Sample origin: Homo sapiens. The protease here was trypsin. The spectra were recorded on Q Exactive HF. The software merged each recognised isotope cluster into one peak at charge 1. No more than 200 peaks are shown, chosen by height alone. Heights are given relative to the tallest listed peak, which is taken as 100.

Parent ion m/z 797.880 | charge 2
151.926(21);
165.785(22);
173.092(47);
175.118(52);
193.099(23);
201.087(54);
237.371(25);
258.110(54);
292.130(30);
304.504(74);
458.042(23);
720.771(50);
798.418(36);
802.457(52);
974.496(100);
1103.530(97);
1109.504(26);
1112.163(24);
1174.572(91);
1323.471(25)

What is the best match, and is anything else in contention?
1) AEGYAEGDLTLYHR [99%]

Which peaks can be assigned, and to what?
974.496,y8
1103.530,y9
1174.572,y10
258.110,b3
201.087,b2
802.457,y6
175.118,y1
173.092,a2
292.130,int GYA

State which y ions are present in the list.
y1, y6, y8, y9 and y10.

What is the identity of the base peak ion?
m/z 974.496, ion y8, the last 8 residues (GDLTLYHR), charge 1+.

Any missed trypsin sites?
None.